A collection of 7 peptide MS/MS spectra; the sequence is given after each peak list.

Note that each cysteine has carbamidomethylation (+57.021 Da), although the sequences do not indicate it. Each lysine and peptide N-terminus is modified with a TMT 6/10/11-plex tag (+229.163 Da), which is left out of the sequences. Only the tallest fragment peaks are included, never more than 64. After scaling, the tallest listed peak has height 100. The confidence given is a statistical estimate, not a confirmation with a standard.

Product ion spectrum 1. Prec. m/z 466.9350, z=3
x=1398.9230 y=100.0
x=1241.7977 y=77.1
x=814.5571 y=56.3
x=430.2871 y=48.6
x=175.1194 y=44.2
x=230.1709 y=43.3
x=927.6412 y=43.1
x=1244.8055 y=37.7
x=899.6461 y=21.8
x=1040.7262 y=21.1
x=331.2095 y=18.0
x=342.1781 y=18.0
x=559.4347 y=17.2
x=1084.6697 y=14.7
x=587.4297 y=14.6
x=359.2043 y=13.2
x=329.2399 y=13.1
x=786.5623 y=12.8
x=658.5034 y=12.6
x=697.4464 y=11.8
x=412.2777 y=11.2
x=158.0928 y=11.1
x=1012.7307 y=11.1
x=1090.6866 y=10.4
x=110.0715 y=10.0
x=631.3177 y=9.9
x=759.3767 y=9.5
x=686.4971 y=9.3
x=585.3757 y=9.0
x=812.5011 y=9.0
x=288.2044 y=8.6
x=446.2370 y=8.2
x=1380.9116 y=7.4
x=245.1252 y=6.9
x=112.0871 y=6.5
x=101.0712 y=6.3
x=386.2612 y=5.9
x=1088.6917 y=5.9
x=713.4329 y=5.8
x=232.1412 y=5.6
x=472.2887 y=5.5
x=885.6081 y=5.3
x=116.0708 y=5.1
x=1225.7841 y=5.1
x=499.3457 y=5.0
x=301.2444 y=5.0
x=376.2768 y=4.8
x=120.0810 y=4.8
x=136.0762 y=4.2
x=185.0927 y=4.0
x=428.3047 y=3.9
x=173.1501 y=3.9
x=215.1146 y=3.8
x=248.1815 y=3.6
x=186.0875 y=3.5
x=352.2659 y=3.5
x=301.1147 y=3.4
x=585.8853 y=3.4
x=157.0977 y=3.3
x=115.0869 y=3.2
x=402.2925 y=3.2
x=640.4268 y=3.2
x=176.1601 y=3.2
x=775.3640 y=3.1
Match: VTPLGAGQDVGR
Confidence in the match: very strong
Formula: C57[13C]4H104N17[15N]O19 | Precursor mass error: +0.1 ppm | Explained intensity: 30% | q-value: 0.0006 | Protein: Integrator complex subunit 11 (INTS11, Q5TA45)
Ion assignments: 101.0712 -> imm. Q | 112.0871 -> imm. R-17 | 158.0928 -> y1-17 | 175.1194 -> y1 | 186.0875 -> int(GAG) | 215.1146 -> y2-17 | 230.1709 -> whole tag | 232.1412 -> y2 | 301.1147 -> int(GQD) | 301.2444 -> a1 | 329.2399 -> b1 | 331.2095 -> y3 | 402.2925 -> a2 | 412.2777 -> b2-18 | 430.2871 -> b2 | 446.2370 -> y4 | 499.3457 -> a3 | 631.3177 -> y6 | 640.4268 -> b4 | 697.4464 -> b5 | 759.3767 -> y8

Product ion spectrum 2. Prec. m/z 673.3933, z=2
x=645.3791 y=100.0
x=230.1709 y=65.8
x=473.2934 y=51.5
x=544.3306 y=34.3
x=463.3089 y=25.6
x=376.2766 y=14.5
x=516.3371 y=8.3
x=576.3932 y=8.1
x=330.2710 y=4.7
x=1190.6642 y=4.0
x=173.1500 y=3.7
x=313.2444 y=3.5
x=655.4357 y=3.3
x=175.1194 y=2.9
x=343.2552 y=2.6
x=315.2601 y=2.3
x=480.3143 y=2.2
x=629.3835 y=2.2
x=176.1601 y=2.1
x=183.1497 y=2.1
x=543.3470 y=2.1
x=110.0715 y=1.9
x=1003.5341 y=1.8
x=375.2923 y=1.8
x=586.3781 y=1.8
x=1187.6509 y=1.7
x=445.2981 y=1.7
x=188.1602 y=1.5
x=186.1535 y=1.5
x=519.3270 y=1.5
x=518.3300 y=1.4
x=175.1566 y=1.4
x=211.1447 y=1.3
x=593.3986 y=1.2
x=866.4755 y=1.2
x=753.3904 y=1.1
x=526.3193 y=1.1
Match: LHLYNSLTR
Confidence in the match: strong
Formula: C58[13C]4H101N16[15N]O16 | Precursor mass error: +0.3 ppm | Explained intensity: 22% | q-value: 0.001 | Protein: Cysteine--tRNA ligase, cytoplasmic (CARS1, P49589)
Ion assignments: 110.0715 -> imm. H | 175.1194 -> y1 | 230.1709 -> whole tag | 315.2601 -> a1 | 343.2552 -> b1 | 480.3143 -> b2 | 593.3986 -> b3 | 753.3904 -> y6 | 866.4755 -> y7 | 1003.5341 -> y8

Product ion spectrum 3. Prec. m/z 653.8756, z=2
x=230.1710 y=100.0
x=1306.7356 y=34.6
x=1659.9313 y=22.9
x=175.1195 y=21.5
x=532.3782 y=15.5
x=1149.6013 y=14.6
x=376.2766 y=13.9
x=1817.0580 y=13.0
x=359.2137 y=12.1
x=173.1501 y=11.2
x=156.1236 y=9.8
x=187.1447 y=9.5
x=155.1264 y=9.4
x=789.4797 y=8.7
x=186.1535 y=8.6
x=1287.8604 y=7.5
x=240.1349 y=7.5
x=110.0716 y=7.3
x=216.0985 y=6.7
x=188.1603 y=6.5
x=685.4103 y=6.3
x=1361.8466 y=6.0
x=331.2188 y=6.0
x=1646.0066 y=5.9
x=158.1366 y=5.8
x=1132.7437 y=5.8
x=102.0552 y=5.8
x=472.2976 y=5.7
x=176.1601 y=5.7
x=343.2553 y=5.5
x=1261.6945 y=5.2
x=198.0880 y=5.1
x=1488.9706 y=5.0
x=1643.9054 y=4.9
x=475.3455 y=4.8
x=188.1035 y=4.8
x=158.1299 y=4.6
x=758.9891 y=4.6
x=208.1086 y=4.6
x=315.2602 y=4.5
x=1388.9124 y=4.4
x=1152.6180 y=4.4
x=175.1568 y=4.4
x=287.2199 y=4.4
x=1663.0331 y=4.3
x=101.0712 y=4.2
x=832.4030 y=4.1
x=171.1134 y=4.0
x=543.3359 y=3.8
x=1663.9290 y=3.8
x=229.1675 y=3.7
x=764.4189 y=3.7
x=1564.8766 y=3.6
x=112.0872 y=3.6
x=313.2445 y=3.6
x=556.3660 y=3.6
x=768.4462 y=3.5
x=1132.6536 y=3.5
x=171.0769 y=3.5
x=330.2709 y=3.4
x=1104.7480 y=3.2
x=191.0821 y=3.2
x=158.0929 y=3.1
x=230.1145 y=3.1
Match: ELACEVK
Confidence in the match: strong
Formula: C51[13C]8H101N11[15N]2O17S | Precursor mass error: -0.1 ppm | Explained intensity: 30% | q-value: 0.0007 | Protein: Myosin-10 (MYH10, P35580)
Ion assignments: 102.0552 -> imm. E | 230.1710 -> whole tag | 331.2188 -> a1 | 359.2137 -> b1 | 376.2766 -> y1 | 472.2976 -> b2 | 475.3455 -> y2 | 543.3359 -> b3 | 764.4189 -> y4 | 832.4030 -> b5

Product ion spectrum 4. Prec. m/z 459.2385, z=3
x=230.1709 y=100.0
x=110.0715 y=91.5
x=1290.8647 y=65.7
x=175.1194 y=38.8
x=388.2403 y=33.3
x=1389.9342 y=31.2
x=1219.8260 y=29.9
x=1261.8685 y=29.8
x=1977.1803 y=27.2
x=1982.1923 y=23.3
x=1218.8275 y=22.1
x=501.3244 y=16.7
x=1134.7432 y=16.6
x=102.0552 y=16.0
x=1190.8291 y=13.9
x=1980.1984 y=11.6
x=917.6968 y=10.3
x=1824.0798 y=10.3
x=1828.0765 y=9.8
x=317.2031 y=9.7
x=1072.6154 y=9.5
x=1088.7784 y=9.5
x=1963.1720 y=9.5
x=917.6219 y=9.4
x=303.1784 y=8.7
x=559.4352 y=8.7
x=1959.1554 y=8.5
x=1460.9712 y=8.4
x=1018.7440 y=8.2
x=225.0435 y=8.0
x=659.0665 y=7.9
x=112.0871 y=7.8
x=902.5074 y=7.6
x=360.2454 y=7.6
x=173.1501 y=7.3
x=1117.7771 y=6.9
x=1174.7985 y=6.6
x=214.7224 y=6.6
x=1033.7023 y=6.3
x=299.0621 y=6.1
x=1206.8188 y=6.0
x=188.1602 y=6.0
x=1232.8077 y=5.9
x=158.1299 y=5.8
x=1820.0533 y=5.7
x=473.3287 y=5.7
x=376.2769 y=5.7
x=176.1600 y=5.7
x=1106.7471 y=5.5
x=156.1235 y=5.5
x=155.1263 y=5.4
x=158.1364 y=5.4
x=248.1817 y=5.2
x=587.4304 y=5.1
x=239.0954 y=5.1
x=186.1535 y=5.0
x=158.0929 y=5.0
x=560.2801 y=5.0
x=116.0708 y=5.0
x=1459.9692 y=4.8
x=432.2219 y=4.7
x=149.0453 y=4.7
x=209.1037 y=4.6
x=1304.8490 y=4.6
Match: SAIEGEQEQR
Confidence in the match: very strong
Formula: C53[13C]4H95N16[15N]O22 | Precursor mass error: -0.4 ppm | Explained intensity: 29% | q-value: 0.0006 | Protein: Prolyl 3-hydroxylase 3 (P3H3, Q8IVL6)
Ion assignments: 102.0552 -> imm. E | 112.0871 -> imm. R-17 | 158.0929 -> y1-17 | 175.1194 -> y1 | 230.1709 -> whole tag | 303.1784 -> y2 | 317.2031 -> b1 | 360.2454 -> a2 | 388.2403 -> b2 | 432.2219 -> y3 | 473.3287 -> a3 | 501.3244 -> b3 | 560.2801 -> y4

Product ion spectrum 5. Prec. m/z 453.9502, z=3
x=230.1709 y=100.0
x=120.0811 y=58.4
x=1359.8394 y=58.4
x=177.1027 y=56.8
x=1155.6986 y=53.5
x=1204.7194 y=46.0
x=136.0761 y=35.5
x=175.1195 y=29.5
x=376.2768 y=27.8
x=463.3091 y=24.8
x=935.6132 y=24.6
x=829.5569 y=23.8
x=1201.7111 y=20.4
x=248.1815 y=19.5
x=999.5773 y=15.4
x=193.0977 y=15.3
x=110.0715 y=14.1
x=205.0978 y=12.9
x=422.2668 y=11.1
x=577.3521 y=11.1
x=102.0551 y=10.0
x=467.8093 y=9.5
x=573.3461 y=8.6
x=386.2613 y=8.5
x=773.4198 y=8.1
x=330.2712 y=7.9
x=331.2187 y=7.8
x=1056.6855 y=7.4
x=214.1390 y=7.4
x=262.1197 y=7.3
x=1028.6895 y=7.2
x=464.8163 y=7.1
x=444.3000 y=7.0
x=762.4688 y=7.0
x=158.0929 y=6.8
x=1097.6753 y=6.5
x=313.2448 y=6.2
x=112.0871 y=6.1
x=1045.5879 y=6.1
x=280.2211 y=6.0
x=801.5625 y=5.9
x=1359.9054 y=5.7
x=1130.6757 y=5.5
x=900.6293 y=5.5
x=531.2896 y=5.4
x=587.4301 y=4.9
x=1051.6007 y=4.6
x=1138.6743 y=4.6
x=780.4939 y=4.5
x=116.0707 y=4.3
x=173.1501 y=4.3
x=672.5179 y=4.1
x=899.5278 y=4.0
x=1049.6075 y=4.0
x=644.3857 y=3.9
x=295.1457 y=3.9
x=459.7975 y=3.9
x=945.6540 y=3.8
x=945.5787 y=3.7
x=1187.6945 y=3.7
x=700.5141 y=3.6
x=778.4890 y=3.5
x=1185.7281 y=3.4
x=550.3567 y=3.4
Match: KIEVQER
Confidence in the match: strong
Formula: C54[13C]8H108N14[15N]2O17 | Precursor mass error: +0.0 ppm | Explained intensity: 32% | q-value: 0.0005 | Protein: Nik-related protein kinase (NRK, Q7Z2Y5)
Ion assignments: 102.0551 -> imm. E | 112.0871 -> imm. R-17 | 158.0929 -> y1-17 | 175.1195 -> y1 | 230.1709 -> whole tag | 464.8163 -> b4^2+ | 531.2896 -> y4 | 587.4301 -> b1 | 672.5179 -> a2 | 700.5141 -> b2 | 773.4198 -> y6 | 801.5625 -> a3 | 829.5569 -> b3 | 1028.6895 -> a5 | 1056.6855 -> b5 | 1185.7281 -> b6 | 1359.8394 -> precursor

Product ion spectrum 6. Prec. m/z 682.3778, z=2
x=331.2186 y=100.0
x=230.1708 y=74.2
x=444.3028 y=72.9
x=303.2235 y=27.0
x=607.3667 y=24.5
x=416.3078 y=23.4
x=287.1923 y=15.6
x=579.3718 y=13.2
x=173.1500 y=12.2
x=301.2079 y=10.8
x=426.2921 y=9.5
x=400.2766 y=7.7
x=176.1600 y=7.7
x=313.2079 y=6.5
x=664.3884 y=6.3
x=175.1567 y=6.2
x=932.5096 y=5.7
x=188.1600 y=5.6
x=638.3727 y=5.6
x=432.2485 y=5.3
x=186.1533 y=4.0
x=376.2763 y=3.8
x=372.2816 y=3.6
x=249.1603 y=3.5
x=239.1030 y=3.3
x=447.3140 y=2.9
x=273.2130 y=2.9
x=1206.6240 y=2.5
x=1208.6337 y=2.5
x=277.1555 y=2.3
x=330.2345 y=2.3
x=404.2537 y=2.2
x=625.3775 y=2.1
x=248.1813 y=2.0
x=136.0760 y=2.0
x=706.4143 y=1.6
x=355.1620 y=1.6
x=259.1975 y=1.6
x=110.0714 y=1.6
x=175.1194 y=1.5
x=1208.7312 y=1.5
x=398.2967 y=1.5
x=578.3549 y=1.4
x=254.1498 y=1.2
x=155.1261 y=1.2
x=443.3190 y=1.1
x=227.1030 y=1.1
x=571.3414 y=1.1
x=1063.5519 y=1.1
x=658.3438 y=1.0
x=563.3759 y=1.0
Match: AMPEQMAK
Confidence in the match: strong
Formula: C53[13C]8H104N12[15N]2O16S2 | Precursor mass error: +0.4 ppm | Explained intensity: 22% | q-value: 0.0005 | Protein: Ubinuclein-1 (UBN1, Q9NPG3)
Ion assignments: 230.1708 -> whole tag | 273.2130 -> a1 | 301.2079 -> b1 | 376.2763 -> y1 | 404.2537 -> a2 | 432.2485 -> b2 | 447.3140 -> y2 | 578.3549 -> y3 | 658.3438 -> b4 | 706.4143 -> y4 | 932.5096 -> y6 | 1063.5519 -> y7

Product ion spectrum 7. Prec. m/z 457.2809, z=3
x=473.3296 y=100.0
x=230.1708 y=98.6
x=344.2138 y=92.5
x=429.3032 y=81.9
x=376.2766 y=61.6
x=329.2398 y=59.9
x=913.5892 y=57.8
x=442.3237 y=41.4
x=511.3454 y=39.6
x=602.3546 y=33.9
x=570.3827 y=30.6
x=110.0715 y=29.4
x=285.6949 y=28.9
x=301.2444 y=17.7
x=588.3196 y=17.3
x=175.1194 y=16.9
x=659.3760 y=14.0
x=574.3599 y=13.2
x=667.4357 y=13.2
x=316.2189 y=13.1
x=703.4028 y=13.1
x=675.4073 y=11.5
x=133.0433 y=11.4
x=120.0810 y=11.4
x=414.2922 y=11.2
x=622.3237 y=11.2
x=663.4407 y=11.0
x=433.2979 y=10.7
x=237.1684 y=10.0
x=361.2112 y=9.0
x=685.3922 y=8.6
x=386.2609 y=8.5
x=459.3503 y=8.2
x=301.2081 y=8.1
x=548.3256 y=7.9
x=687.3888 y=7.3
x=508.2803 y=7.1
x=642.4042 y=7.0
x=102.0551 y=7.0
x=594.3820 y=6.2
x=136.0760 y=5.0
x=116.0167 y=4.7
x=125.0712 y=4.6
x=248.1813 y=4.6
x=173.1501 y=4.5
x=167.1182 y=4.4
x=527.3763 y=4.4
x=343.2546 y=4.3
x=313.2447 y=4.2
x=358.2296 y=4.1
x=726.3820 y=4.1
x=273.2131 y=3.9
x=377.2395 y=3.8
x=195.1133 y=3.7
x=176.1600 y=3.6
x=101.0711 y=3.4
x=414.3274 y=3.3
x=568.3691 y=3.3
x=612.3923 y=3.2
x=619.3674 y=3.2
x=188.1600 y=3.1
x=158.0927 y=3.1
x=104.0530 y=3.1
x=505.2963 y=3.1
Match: VLCTPPPK
Confidence in the match: very strong
Formula: C57[13C]8H110N12[15N]2O15S | Precursor mass error: +0.3 ppm | Explained intensity: 49% | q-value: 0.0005 | Protein: Membrane cofactor protein (CD46, P15529)
Ion assignments: 133.0433 -> imm. C(cam) | 230.1708 -> whole tag | 237.1684 -> y2^2+ | 285.6949 -> y3^2+ | 301.2444 -> a1 | 329.2398 -> b1 | 376.2766 -> y1 | 414.3274 -> a2 | 442.3237 -> b2 | 473.3296 -> y2 | 570.3827 -> y3 | 574.3599 -> a3 | 602.3546 -> b3 | 667.4357 -> y4 | 675.4073 -> a4 | 685.3922 -> b4-18 | 703.4028 -> b4

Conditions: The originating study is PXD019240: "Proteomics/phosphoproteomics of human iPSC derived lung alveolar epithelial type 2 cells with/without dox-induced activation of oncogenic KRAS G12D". The sample originates from Homo sapiens. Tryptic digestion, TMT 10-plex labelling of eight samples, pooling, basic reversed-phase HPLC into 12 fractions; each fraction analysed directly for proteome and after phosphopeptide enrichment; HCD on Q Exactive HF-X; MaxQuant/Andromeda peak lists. The proteins were cleaved with trypsin. Measurements were performed with Q Exactive HF-X as the instrument. The software merged each recognised isotope cluster into one peak at charge 1.